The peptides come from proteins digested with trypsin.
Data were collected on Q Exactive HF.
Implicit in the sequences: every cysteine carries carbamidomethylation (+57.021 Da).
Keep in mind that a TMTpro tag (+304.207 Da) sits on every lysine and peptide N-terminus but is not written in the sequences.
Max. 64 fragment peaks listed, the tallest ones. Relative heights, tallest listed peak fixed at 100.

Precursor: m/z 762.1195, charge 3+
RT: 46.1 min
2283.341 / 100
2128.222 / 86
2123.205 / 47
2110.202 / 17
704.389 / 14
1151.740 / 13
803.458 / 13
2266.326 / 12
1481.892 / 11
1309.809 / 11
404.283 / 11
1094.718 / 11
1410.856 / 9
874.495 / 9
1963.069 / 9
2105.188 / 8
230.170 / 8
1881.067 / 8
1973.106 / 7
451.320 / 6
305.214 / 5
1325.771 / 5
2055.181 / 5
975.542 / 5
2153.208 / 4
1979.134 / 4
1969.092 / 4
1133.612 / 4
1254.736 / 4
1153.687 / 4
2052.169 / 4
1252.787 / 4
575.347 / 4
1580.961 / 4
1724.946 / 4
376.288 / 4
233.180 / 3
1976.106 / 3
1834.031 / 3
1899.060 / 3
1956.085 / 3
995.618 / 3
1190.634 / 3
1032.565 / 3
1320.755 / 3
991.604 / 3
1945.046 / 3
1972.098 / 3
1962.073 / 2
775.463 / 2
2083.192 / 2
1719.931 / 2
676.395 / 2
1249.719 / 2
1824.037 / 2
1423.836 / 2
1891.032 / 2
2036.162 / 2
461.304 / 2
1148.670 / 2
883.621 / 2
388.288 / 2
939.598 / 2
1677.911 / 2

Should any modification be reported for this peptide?
No, there is none to report.

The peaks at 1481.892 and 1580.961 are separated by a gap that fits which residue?
For a gap of 99.069, the match is valine (V), with residue mass 99.068.

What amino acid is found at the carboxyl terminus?
Residue: lysine (K).

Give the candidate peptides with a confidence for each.
VGNEVATGTGPNKK
Assignment confidence: 99%

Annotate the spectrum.
451.320 → y1 +K
883.621 → y2 +K
1094.718 → y4 +PN
1151.740 → y5 +G
1252.787 → y6 +T
1309.809 → y7 +G
1410.856 → y8 +T
1481.892 → y9 +A
1580.961 → y10 +V
1824.037 → y12 +NE
1881.067 → y13 +G
404.283 → b1 +V
461.304 → b2 +G
575.347 → b3 +N
704.389 → b4 +E
803.458 → b5 +V
874.495 → b6 +A
975.542 → b7 +T
1032.565 → b8 +G
1133.612 → b9 +T
1190.634 → b10 +G
1834.031 → b13 +PNK
376.288 → a1
676.395 → a4
775.463 → a5
305.214 → whole tag